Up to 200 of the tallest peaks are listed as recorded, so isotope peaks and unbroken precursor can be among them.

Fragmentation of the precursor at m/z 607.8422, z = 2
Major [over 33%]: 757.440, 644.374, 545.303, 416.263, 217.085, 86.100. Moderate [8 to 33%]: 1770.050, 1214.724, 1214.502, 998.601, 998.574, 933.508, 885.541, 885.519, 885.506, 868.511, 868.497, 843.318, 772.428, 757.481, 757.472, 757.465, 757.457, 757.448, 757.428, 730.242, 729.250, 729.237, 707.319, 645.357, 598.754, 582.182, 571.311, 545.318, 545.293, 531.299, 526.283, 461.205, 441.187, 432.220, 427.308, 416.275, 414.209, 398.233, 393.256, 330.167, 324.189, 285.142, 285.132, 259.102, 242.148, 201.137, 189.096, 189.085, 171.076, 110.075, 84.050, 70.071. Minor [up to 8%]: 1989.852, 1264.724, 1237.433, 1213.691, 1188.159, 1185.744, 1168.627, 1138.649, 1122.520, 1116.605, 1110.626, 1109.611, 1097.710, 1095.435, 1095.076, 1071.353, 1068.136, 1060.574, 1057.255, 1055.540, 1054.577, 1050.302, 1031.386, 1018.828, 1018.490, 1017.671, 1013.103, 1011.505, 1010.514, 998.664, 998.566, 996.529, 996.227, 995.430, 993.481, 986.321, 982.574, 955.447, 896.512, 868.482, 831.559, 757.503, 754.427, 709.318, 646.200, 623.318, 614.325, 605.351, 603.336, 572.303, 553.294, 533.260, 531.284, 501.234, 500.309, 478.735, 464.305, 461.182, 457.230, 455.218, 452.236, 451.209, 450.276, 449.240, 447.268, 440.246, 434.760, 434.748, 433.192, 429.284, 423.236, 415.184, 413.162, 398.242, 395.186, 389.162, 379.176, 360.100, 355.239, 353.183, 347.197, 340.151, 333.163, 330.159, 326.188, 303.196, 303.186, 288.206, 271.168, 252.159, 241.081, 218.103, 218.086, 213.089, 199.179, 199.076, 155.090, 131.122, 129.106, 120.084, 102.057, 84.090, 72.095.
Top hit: SELQLVEQRI (99%)
Calculated mass: 1213.6667 Da
Error: +2.6 ppm
Intensity explained: 26%
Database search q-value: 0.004
From protein: Adenine phosphoribosyltransferase (APRT, P07741)
Taxon: Homo sapiens
Precursor neutral mass: 1213.670 Da
Peaks accounted for: y2 +RI at 288.206 | y3 +Q at 416.263 | y4 +E at 545.303 | y5 +V at 644.374 | y6 +L at 757.457 | y7 +Q at 885.519 | y8 +L at 998.601 | b2 +SE at 217.085 | b3 +L at 330.167 | b5 +QL at 571.311 | y7-NH3 at 868.497 | y7-NH3 2+ at 434.748 | b5-H2O at 553.294 | a2 at 189.085 | int. EQR at 414.209 | b2 iso1 at 218.086

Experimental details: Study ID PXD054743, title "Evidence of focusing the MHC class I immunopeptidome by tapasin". Derived from Homo sapiens. Sample conditions: strain: LCL 721.220; material: B-lymphoblast cell line; genotype: HLA-B*44:05 with tapasin; extract: MHC class I immunoaffinity purified peptides, acid eluted; fraction: 2. The samples were not digested with a protease. The spectra were recorded on TripleTOF 5600.